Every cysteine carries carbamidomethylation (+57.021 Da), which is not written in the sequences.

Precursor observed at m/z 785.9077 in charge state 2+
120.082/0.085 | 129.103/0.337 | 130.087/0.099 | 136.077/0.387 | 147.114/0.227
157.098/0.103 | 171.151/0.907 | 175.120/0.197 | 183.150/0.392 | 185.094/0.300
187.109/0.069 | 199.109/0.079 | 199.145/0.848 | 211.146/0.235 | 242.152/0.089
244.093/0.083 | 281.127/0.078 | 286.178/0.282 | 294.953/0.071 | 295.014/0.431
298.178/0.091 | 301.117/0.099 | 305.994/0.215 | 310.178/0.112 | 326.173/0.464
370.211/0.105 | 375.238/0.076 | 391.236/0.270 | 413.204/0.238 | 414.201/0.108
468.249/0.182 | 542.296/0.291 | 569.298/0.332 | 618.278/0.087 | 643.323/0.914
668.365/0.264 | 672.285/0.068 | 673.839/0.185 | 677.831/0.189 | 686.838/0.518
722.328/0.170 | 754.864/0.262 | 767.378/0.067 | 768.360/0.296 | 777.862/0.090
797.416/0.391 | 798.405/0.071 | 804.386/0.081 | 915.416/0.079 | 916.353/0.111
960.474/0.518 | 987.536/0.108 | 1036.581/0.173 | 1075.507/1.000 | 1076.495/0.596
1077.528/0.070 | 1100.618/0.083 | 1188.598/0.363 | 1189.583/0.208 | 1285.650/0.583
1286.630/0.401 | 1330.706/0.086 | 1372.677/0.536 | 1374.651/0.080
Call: VVSPLDYEVTSAYK (99%)
PTMs: none
Formula: C72H111N15O24
Calculated mass: 1569.7926 Da
Cleavages seen: 11 of 13
Taxon: Homo sapiens
Residues whose order the peaks leave open: S11-A12
Fragment annotation:
y1-H2O	129.103
y1-NH3	130.087
imm. Y	136.077
y1	147.114
SP-CO internal	157.098
a2	171.151
PL-CO internal	183.150
SP internal	185.094
VS internal	187.109
b2	199.145
PL internal	211.146
b3	286.178
SPL internal	298.178
y2	310.178
PLD internal	326.173
SPLD internal	413.204
y4	468.249
y5	569.298
PLDYE internal	618.278
y11 2+	643.323
y6	668.365
y12-H2O 2+	677.831
y12 2+	686.838
y7	797.416
y8	960.474
y9	1075.507
y10	1188.598
y11	1285.650
y12	1372.677

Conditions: The sample was prepared from Homo sapiens. Cleavage enzyme: trypsin. MS2 fragmentation method: HCD.